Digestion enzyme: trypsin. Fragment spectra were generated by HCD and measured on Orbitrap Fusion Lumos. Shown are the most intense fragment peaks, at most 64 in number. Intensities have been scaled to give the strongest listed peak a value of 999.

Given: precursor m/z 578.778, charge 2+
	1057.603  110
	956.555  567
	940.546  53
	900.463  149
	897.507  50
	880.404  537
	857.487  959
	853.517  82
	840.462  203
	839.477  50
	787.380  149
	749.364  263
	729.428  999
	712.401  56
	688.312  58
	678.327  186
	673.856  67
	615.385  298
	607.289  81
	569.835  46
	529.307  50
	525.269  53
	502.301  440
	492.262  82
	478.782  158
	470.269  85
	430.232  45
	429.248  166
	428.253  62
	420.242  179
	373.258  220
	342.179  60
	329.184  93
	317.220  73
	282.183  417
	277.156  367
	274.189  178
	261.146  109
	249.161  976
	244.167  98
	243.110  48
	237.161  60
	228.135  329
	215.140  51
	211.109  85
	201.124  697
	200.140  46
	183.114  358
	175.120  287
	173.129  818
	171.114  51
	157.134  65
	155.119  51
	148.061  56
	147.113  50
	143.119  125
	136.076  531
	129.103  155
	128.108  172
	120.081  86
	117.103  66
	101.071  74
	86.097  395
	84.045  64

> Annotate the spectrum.
y1 +R = 175.120, y4 +MVS = 492.262, y5 +D = 607.289, y6 +A = 678.327, y7 +A = 749.364, y8 +M = 880.404, b2 +YI = 277.156, a2 = 249.161, imm. L/I = 86.097, imm. Y = 136.076

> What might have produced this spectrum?
YIMAADMVSR (confident)